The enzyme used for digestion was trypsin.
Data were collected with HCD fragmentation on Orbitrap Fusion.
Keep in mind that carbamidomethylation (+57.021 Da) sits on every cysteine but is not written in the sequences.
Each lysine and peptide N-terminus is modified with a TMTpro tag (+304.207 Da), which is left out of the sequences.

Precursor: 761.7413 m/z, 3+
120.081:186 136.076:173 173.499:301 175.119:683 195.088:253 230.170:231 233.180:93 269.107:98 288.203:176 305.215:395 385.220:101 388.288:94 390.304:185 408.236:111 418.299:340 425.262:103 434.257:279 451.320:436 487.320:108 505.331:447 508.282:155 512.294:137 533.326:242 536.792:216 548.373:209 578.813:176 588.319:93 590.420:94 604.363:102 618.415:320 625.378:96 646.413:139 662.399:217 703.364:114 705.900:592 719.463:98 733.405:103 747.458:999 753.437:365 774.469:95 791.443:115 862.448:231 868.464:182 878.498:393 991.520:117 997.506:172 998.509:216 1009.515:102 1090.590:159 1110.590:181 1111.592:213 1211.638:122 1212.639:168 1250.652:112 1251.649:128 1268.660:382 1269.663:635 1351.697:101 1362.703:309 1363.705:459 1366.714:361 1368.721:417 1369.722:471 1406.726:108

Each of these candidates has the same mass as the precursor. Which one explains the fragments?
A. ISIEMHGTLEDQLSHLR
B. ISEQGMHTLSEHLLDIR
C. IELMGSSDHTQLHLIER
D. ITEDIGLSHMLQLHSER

It is A, ISIEMHGTLEDQLSHLR. Matched b and y ions per candidate: 20 for A, 5 for B, 2 for C and 3 for D.

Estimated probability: 99%
Peak identities:
175.119,y1
195.088,HG internal
269.107,MH internal
288.203,y2
305.215,intact tag
390.304,a1
408.236,y3-NH3
418.299,b1
425.262,y3
487.320,b2-H2O
505.331,b2
508.282,b6^2
512.294,y4
536.792,b7^2
590.420,a3
618.415,b3
625.378,y5
703.364,y12^2
719.463,a4
747.458,b4
753.437,y6
868.464,y7
878.498,b5
997.506,y8
998.509,b15^2
1110.590,y9
1111.592,y9+i
1211.638,y10
1212.639,y10+i
1250.652,y11-H2O
1251.649,y11-H2O+i
1268.660,y11